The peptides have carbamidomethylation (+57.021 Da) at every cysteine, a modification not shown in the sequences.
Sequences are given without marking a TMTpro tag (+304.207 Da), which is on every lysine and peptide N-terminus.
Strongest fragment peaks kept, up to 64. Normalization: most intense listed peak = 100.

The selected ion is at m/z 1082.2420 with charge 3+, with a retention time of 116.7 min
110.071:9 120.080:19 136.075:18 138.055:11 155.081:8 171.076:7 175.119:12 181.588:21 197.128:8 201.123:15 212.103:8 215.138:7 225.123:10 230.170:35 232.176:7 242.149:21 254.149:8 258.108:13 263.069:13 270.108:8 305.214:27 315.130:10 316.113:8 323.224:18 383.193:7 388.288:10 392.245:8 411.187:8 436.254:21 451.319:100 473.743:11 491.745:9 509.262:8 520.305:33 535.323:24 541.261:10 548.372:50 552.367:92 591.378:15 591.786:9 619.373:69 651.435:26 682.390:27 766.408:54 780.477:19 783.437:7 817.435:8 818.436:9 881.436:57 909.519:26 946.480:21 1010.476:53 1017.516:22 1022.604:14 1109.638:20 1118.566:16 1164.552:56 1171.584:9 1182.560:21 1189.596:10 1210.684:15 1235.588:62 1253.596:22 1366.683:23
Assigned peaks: int. LT-H2O at 197.128, int. SI at 201.123, int. LT at 215.138, int. LQ at 242.149, int. QE at 258.108, int. M[+15.9949]D at 263.069, intact tag at 305.214, int. QEG at 315.130, int. DEA at 316.113, b1 at 392.245, y1 at 451.319, b2 at 520.305, y2 at 552.367, a3 at 591.378, b3 at 619.373, y3 at 651.435, y10-NH3^2 at 682.390, b4 at 766.408, y4 at 780.477, b5-CH4SO at 817.435, b5 at 881.436, y5 at 909.519, b6-CH4SO at 946.480, b6 at 1010.476, b7-CH4SO at 1017.516, y6 at 1022.604, y7 at 1109.638, b8-CH4SO at 1118.566, b8-H2O at 1164.552, b8 at 1182.560, b9-CH4SO at 1189.596, y8 at 1210.684, b9-H2O at 1235.588, b9 at 1253.596, b10 at 1366.683
Sequence: SQVM[+15.9949]DEATALQLQEGLTSIEEVTK (almost certain)
Intensity explained: 72% | Cleavages seen: 17 of 23 | Neutral mass: 3243.704 Da

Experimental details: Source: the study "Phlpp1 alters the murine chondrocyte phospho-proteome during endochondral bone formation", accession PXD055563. The sample was prepared from Mus musculus. Experimental condition: material: chondrocytes; extract: total protein (unenriched); fraction: 06. The protease here was trypsin. Recorded on Orbitrap Fusion Lumos.